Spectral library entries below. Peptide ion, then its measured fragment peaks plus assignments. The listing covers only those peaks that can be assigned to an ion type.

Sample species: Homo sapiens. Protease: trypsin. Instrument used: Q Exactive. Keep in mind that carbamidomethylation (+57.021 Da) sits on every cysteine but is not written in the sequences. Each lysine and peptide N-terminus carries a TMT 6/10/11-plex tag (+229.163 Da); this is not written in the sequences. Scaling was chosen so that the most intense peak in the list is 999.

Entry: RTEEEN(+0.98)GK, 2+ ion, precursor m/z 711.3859
1. 230.1696:562 intact tag
2. 376.2764:81 y1
3. 386.2714:127 b1
4. 433.2964:999 y2
5. 548.3256:92 y3
6. 599.3356:88 b3-NH3
7. 702.8722:125 prec-NH3++
8. 745.4061:86 b4
9. 857.4213:130 b5-NH3
10. 874.4490:163 b5
11. 972.4457:130 b6-NH3
12. 989.4725:656 b6
13. 1036.4907:83 y7
Assignment confidence: 99%